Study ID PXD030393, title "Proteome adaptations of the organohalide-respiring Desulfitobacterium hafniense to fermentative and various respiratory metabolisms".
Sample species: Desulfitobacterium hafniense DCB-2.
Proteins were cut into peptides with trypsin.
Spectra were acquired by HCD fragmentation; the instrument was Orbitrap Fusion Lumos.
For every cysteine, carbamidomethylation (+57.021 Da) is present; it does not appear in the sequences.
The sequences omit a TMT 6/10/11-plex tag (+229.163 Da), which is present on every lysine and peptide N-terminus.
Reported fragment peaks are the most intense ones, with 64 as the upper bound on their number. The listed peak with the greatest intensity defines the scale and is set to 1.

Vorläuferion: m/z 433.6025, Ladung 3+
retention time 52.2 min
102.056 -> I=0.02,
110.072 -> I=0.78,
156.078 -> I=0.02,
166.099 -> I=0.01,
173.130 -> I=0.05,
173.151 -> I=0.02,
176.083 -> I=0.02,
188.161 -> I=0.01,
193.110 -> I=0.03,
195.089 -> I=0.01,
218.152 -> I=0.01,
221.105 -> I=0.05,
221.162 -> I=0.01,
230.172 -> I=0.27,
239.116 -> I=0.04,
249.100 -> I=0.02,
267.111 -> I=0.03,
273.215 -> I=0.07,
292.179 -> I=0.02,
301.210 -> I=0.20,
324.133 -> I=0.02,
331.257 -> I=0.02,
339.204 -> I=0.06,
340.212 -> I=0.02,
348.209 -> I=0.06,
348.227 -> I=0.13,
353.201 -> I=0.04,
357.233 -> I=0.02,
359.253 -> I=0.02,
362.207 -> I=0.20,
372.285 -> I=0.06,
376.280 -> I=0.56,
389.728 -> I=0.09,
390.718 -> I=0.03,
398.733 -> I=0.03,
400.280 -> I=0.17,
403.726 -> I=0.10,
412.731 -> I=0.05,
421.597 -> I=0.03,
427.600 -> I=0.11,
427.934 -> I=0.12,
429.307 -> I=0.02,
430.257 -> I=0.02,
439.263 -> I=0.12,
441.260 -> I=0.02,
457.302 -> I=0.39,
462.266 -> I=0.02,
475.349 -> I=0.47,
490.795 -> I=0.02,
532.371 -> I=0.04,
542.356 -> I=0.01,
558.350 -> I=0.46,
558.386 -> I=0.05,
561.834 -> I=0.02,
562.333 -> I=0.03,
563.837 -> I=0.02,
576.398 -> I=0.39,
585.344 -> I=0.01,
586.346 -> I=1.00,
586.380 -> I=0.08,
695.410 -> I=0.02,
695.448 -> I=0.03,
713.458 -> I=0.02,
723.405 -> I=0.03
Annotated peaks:
y1: 376.280
y2: 475.349
y3: 576.398
y4: 713.458
y4++: 357.233
b1: 301.210
b2: 400.280
b3: 457.302
b4: 586.346
b5: 723.405
b5++: 362.207
b6++: 412.731
b7++: 462.266
y1-NH3: 359.253
y3-H2O: 558.386
y4-H2O: 695.448
y4-H2O++: 348.227
y6-H2O++: 441.260
y7-H2O++: 490.795
b5-H2O++: 353.201
b6-H2O++: 403.726
a1: 273.215
a2: 372.285
a3: 429.307
a4: 558.350
a5: 695.410
prec-H2O+++: 427.600
internal-HT-H2O: 221.105
internal-HT: 239.116
internal-EH-H2O: 249.100
internal-EH: 267.111
internal-GEH: 324.133
immonium E: 102.056
immonium H: 110.072
cleaved tag: 230.172
prec-H2O+++ iso1: 427.934
Call: AVGEHTVK (99%)
Modified residues: only the fixed ones
Molecular formula: C52[13C]8H101N13[15N]2O16
Calculated monoisotopic mass: 1297.7760 Da
Mass error: +7.4 ppm
Matched intensity: 87%
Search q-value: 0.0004
From protein: YbbR family protein (Dhaf_0833, B8FX10)
Residues: 375-382
Organism: Desulfitobacterium hafniense
Precursor neutral mass: 1297.786 Da